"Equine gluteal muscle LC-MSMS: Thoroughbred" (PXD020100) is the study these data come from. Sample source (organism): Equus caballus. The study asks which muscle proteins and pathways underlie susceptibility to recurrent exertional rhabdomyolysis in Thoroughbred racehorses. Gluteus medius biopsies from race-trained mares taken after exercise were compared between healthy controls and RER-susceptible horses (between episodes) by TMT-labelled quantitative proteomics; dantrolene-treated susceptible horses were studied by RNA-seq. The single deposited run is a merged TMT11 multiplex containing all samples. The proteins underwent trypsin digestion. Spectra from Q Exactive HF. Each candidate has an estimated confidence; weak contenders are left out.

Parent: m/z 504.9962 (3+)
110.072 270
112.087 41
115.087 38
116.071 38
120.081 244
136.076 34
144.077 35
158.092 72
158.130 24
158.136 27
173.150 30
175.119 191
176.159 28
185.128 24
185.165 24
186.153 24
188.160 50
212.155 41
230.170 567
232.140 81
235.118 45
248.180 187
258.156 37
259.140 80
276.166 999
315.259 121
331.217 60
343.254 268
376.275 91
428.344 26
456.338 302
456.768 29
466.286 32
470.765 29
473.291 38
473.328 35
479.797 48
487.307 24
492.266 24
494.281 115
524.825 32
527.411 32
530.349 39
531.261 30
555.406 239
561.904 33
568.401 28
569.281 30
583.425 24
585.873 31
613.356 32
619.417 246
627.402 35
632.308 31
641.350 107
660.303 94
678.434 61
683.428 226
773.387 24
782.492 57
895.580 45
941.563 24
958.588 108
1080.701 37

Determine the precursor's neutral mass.
Multiplying (m/z − 1.00728) by 3 gives a neutral mass of 1511.967 Da.

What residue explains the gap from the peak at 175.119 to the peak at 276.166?
Between the peaks lies a gap of 101.047, matching threonine (T), for which the residue mass is 101.048.

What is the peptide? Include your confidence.
  (+229.16)-IIVPLK(+229.16)DTR (confidence 0.99)

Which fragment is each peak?
ion	m/z
immonium R-NH3	112.087
y1-NH3	158.092
y1	175.119
intact tag	230.170
y2-H2O	258.156
y2-NH3	259.140
y2	276.166
a1	315.259
b1	343.254
a2	428.344
b2	456.338
int. K(+229.16)D	473.291
y6(2+)	479.797
a3	527.411
b3	555.406
b6(2+)	561.904
int. PLK(+229.16)	568.401
y8(2+)	585.873
b7(2+)	619.417
int. PLK(+229.16)D	683.428
y6-NH3	941.563
y6	958.588

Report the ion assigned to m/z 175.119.
At m/z 175.119 the ion is y1, which denotes the last residue (R), charge 1+.

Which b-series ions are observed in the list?
b1, b2, b3, b6 and b7.

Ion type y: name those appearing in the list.
y1, y2, y6 and y8.